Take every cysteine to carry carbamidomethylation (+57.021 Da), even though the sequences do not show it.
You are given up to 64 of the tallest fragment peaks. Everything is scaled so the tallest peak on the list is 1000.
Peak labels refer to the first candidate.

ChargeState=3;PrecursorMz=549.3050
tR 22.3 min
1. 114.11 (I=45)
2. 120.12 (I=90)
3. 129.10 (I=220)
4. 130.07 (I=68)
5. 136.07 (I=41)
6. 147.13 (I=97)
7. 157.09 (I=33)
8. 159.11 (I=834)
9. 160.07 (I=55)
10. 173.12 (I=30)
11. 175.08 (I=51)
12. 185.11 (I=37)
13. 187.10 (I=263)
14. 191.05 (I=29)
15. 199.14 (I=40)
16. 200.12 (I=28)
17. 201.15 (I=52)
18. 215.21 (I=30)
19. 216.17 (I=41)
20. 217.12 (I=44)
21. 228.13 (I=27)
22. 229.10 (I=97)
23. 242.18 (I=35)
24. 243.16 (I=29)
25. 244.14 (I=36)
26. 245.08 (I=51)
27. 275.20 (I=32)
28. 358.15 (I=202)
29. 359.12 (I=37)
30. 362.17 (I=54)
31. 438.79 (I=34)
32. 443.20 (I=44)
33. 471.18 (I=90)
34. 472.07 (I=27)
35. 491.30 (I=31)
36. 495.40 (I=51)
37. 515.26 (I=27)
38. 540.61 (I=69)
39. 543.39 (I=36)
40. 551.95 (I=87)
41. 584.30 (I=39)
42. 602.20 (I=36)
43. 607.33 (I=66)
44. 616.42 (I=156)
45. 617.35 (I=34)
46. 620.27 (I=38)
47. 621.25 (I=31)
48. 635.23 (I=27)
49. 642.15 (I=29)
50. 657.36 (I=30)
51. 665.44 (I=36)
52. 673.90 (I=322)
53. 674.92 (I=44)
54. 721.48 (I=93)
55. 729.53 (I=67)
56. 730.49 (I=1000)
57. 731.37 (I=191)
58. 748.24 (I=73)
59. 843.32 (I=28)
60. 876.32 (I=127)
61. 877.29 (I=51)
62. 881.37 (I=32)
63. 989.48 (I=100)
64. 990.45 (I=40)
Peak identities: y1-H2O (129.10), y1 (147.13), a2 (159.11), b2 (187.10), y2 (275.20), y3 (362.17), y7++ (438.79), y4 (491.30), y8++ (495.40), y9++ (551.95), y5-H2O (602.20), y10++ (616.42), y5 (620.27), b6 (657.36), y11++ (673.90), y12-H2O++ (721.48), y12++ (730.49), y6 (748.24), y7 (876.32), y7 isotope (877.29), y8 (989.48), y8 isotope (990.45)
Putative peptide: SVLDEIIKQEESKK (99%)
Intensity explained: 64%
Precursor neutral mass: 1644.893 Da
Residues the ladder does not order: S1-V2

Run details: Species in the dataset: Drosophila melanogaster and Homo sapiens. The proteins were cleaved with trypsin. MS/MS acquired on Orbitrap Fusion. Fragment tolerance: 0.5 m/z.